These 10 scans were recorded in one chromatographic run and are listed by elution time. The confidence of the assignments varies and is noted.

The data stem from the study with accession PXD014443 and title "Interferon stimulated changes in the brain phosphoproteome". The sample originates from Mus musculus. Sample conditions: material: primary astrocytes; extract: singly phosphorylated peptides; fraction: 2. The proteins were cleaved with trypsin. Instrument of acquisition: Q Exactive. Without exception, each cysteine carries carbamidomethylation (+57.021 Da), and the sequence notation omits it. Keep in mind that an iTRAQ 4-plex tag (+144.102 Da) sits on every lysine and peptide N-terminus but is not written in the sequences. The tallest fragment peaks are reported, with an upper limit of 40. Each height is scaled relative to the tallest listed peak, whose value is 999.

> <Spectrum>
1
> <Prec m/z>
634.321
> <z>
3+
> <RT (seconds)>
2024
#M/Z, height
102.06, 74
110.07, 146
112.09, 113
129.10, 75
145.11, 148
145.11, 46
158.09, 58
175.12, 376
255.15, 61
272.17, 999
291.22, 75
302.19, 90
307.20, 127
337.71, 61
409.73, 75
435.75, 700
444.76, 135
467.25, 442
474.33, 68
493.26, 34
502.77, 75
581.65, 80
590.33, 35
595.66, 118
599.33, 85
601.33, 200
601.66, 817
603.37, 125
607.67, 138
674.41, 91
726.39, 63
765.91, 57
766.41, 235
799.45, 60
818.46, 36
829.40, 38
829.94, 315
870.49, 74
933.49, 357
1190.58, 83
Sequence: GKEASGDAGEKS(ph)PR, very strong, 99%
Elemental formula: C67[13C]9H130N22[15N]3O29P; Measured neutral mass: 1899.941 Da
Peak identities: imm E at 102.06 | imm R-NH3 at 112.09 | whole tag at 145.11 | y1-NH3+ at 158.09 | y1+ at 175.12 | y2-NH3+ at 255.15 | y2+ at 272.17 | b3++ at 302.19 | y4-H3PO4++ at 307.20 | b4++ at 337.71 | b6++ at 409.73 | y7-H3PO4++ at 435.75 | b7++ at 467.25 | b2+ at 474.33 | y8-H3PO4++ at 493.26 | b8++ at 502.77 | precursor-H3PO4+++ at 601.66 | b3+ at 603.37 | b4+ at 674.41 | b12-H3PO4++ at 766.41 | y6-H3PO4+ at 799.45 | b6+ at 818.46 | y7-H3PO4+ at 870.49 | b7+ at 933.49 | b10+ at 1190.58

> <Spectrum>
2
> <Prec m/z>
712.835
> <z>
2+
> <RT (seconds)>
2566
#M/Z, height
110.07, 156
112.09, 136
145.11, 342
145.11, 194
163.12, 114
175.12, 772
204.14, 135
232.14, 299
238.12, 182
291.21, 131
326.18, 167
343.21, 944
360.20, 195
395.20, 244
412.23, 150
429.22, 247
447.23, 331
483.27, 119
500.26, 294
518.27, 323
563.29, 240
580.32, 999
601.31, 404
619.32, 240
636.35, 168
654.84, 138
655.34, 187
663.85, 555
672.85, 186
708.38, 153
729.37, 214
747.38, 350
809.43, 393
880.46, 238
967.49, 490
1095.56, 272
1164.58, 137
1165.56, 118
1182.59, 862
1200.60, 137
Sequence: SQSATQPAS(ph)PAR, very strong, 99%
Elemental formula: C52[13C]3H94N18[15N]O23P; Measured neutral mass: 1423.655 Da
Peak identities: imm R-NH3 at 112.09 | whole tag at 145.11 | y1+ at 175.12 | a1+ at 204.14 | b1+ at 232.14 | y3-NH3+ at 326.18 | y3+ at 343.21 | b2+ at 360.20 | y4-H3PO4+ at 412.23 | b3-H2O+ at 429.22 | b3+ at 447.23 | y5-H3PO4+ at 483.27 | b4-H2O+ at 500.26 | b4+ at 518.27 | y6-H3PO4+ at 580.32 | b5-H2O+ at 601.31 | b5+ at 619.32 | precursor-H3PO4++ at 663.85 | y7-H3PO4+ at 708.38 | b6-H2O+ at 729.37 | b6+ at 747.38 | y8-H3PO4+ at 809.43 | y9-H3PO4+ at 880.46 | y10-H3PO4+ at 967.49 | y11-H3PO4+ at 1095.56

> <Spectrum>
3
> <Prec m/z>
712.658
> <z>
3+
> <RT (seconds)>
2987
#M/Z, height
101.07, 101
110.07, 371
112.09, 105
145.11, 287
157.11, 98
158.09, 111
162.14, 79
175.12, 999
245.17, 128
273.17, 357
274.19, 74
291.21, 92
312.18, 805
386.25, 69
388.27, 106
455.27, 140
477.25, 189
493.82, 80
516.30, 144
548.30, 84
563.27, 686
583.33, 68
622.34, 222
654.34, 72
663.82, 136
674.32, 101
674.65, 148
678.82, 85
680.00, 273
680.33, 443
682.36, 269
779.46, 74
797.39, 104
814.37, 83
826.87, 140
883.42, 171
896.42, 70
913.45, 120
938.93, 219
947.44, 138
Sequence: QLS(ph)QQSDGDRDLQEHR, strong, 95%; alternatively QLSQQS(ph)DGDRDLQEHR, very weak, 5%
Elemental formula: C79[13C]3H135N29[15N]O35P; Measured neutral mass: 2134.952 Da
Peak identities, assuming the first: imm Q at 101.07 | imm H at 110.07 | imm R-NH3 at 112.09 | whole tag at 145.11 | y1-H2O+ at 157.11 | y1-NH3+ at 158.09 | y1+ at 175.12 | a1+ at 245.17 | b1+ at 273.17 | y2+ at 312.18 | b2+ at 386.25 | b3-H3PO4+ at 455.27 | y7++ at 477.25 | y9++ at 563.27 | b4-H3PO4+ at 583.33 | b11-H3PO4++ at 678.82 | precursor-H3PO4+++ at 680.00 | precursor-H3PO4+++ isotope at 680.33 | y5+ at 682.36 | y6+ at 797.39 | y14-H3PO4++ at 826.87 | y15-H3PO4++ at 883.42 | b7-H3PO4+ at 913.45

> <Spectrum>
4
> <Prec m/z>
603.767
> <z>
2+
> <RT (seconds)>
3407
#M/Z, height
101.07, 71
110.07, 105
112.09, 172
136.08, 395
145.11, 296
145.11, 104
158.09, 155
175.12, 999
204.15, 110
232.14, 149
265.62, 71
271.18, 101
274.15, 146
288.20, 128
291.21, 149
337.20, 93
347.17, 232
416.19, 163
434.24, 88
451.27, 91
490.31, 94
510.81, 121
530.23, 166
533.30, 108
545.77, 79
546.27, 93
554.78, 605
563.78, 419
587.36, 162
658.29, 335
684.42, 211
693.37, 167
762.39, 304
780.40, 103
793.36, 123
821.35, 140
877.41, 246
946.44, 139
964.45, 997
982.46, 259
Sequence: SDS(ph)NQYIR, very strong, 99%
Elemental formula: C44[13C]3H76N14[15N]O20P; Measured neutral mass: 1205.519 Da
Peak identities: imm Q at 101.07 | imm R-NH3 at 112.09 | imm Y at 136.08 | whole tag at 145.11 | y1-NH3+ at 158.09 | y1+ at 175.12 | a1+ at 204.15 | b1+ at 232.14 | y2-NH3+ at 271.18 | y2+ at 288.20 | b2+ at 347.17 | b3-H3PO4+ at 416.19 | y3-NH3+ at 434.24 | y3+ at 451.27 | b4-H3PO4+ at 530.23 | precursor-H3PO4++ at 554.78 | b5-H3PO4+ at 658.29 | y5+ at 693.37 | y6-H3PO4+ at 762.39 | b6-H3PO4+ at 821.35 | y7-H3PO4+ at 877.41

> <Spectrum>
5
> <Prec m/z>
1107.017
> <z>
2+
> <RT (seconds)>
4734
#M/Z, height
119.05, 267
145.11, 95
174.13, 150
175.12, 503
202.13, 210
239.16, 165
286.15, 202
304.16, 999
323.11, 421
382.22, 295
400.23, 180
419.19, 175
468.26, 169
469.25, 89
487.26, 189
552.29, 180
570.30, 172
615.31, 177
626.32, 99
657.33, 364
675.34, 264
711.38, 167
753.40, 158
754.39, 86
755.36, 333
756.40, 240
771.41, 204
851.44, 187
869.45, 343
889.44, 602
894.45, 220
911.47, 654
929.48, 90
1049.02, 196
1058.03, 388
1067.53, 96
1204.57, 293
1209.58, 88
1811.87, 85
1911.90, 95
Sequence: GPTSTSVDSIDGT(ph)PVRDER, strong, 95%
Elemental formula: C84[13C]3H146N26[15N]O38P; Measured neutral mass: 2212.019 Da
Peak identities: whole tag at 145.11 | a1+ at 174.13 | y1+ at 175.12 | b1+ at 202.13 | y2-H2O+ at 286.15 | y2+ at 304.16 | b3-H2O+ at 382.22 | b3+ at 400.23 | y3+ at 419.19 | int PVRD at 468.26 | b4-H2O+ at 469.25 | b4+ at 487.26 | b5-H2O+ at 570.30 | b6-H2O+ at 657.33 | b6+ at 675.34 | y6-H2O+ at 753.40 | y6-NH3+ at 754.39 | b7-H2O+ at 756.40 | y6+ at 771.41 | b8+ at 889.44 | y8-H3PO4+ at 911.47 | precursor-H3PO4++ at 1058.03 | b11+ at 1204.57

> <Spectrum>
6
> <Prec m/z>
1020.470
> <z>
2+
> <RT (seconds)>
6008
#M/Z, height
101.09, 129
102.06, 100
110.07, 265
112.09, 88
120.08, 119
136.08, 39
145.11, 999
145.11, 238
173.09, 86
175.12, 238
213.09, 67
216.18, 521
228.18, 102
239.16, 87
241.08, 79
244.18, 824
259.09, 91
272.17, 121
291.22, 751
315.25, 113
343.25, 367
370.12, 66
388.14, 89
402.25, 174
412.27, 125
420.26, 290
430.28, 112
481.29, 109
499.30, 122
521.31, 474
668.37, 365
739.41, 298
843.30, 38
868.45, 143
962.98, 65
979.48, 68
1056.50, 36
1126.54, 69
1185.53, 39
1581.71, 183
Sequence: VVSS(ph)TSEEEEAFTEK, moderate, 65%; alternatively VVSST(ph)SEEEEAFTEK, very weak, 15%; alternatively VVSSTS(ph)EEEEAFTEK, very weak, 10%; alternatively VVS(ph)STSEEEEAFTEK, very weak, 5%
Measured neutral mass: 2038.925 Da
Peak identities, assuming the first: imm E at 102.06 | imm F at 120.08 | whole tag at 145.11 | a1+ at 216.18 | int EE-H2O at 241.08 | b1+ at 244.18 | int EE at 259.09 | y1+ at 291.22 | a2+ at 315.25 | b2+ at 343.25 | int EEE-H2O at 370.12 | int EEE at 388.14 | y2-H2O+ at 402.25 | b3-H2O+ at 412.27 | y2+ at 420.26 | b3+ at 430.28 | b4-H3PO4+ at 499.30 | y3+ at 521.31 | y4+ at 668.37 | y5+ at 739.41 | y6+ at 868.45 | y7-H2O+ at 979.48 | y8+ at 1126.54

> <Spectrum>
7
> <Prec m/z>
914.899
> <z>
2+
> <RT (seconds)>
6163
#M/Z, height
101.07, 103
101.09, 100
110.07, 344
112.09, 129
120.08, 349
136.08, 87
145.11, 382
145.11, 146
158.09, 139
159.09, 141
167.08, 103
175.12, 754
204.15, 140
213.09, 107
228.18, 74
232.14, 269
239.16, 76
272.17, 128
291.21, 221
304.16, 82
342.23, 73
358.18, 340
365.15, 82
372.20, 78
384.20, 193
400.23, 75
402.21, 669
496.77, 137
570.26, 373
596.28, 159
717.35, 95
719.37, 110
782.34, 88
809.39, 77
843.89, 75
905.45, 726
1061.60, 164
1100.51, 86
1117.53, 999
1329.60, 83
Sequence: STS(ph)PDPDWSSQLER, strong, 95%
Elemental formula: C71[13C]3H114N20[15N]O31P; Measured neutral mass: 1827.783 Da
Peak identities: imm Q at 101.07 | imm R-NH3 at 112.09 | whole tag at 145.11 | y1-NH3+ at 158.09 | imm W at 159.09 | y1+ at 175.12 | a1+ at 204.15 | int PD at 213.09 | b1+ at 232.14 | y2+ at 304.16 | b3-H3PO4+ at 402.21 | y6+ at 719.37 | y7+ at 905.45 | y9-NH3+ at 1100.51 | y9+ at 1117.53 | y11+ at 1329.60

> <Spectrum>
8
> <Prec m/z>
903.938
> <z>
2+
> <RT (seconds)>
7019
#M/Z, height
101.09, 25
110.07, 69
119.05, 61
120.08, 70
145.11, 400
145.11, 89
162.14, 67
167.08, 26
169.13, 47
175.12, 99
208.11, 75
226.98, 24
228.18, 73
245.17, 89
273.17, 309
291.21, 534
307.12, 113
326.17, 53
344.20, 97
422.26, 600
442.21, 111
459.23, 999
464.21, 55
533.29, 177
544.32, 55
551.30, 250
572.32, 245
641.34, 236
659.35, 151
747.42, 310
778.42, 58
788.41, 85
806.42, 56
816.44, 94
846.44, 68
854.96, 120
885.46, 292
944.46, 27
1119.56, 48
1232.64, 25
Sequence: QADLSFSS(ph)PVEMK, strong, 95%
Elemental formula: C70[13C]6H124N17[15N]2O27PS; Measured neutral mass: 1805.861 Da
Peak identities: imm F at 120.08 | whole tag at 145.11 | a1+ at 245.17 | b1+ at 273.17 | y1+ at 291.21 | int PVE at 326.17 | b2+ at 344.20 | y2+ at 422.26 | b3-NH3+ at 442.21 | b3+ at 459.23 | y3-H2O+ at 533.29 | a4+ at 544.32 | y3+ at 551.30 | b4+ at 572.32 | b5-H2O+ at 641.34 | b5+ at 659.35 | y5+ at 747.42 | a6+ at 778.42 | b6-H2O+ at 788.41 | b6+ at 806.42 | y6-H3PO4+ at 816.44

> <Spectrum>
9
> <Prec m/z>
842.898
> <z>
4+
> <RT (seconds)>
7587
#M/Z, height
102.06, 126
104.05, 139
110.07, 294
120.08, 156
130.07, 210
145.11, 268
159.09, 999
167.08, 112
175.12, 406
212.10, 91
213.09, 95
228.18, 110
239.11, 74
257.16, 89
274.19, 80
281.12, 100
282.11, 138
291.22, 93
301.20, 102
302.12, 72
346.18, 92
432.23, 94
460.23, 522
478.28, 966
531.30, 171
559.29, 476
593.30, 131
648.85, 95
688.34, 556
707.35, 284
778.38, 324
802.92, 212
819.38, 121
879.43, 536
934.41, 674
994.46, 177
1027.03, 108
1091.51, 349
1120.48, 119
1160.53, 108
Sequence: SNNVEMDWVLKHTGPNS(ph)PDTANDGFVR, strong, 90%; alternatively SNNVEMDWVLKHT(ph)GPNSPDTANDGFVR, very weak, 5%
Elemental formula: C136[13C]6H219N40[15N]2O49PS; Measured neutral mass: 3367.563 Da
Peak identities, assuming the first: imm E at 102.06 | imm M at 104.05 | imm H at 110.07 | imm F at 120.08 | whole tag at 145.11 | imm W at 159.09 | y1+ at 175.12 | int PN at 212.10 | int PD at 213.09 | int HT at 239.11 | y2-NH3+ at 257.16 | y2+ at 274.19 | int DW at 302.12 | b2+ at 346.18 | a3+ at 432.23 | b3+ at 460.23 | y4+ at 478.28 | a4+ at 531.30 | b4+ at 559.29 | y5+ at 593.30 | b5+ at 688.34 | y6+ at 707.35 | y7+ at 778.38 | b11++ at 802.92 | b6+ at 819.38 | y8+ at 879.43 | b7+ at 934.41 | y9+ at 994.46 | y10+ at 1091.51 | b8+ at 1120.48 | y11-H3PO4+ at 1160.53

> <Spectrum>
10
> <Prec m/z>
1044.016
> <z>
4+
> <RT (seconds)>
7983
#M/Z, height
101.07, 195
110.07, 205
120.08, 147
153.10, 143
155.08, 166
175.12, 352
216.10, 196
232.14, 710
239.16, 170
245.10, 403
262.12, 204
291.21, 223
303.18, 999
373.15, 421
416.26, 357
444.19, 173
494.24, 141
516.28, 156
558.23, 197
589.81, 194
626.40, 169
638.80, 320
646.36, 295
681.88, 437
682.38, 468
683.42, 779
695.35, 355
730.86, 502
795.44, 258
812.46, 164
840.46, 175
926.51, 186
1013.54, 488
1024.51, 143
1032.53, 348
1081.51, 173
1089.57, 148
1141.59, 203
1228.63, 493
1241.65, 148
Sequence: KRS(ph)MEEFLAVQGSSQDLPM(ox)QANLSQSNEGPLLAGR, strong, 90%
Elemental formula: C167[13C]6H287N50[15N]2O61PS2; Measured neutral mass: 4172.035 Da
Peak identities: imm Q at 101.07 | imm F at 120.08 | int GP at 155.08 | y1+ at 175.12 | int SQ at 216.10 | y2+ at 232.14 | int PM(ox) at 245.10 | y3+ at 303.18 | int PM(ox)Q at 373.15 | y4+ at 416.26 | int PM(ox)QA at 444.19 | b6-H3PO4++ at 516.28 | int PM(ox)QAN at 558.23 | b7-H3PO4++ at 589.81 | y6+ at 626.40 | b7++ at 638.80 | b8-H3PO4++ at 646.36 | b9-H3PO4++ at 681.88 | b9-H3PO4++ isotope at 682.38 | y7+ at 683.42 | b8++ at 695.35 | b9++ at 730.86 | y8-NH3+ at 795.44 | y8+ at 812.46 | y9+ at 926.51 | y10+ at 1013.54 | b16-H3PO4++ at 1032.53 | b16++ at 1081.51 | y11+ at 1141.59 | y12+ at 1228.63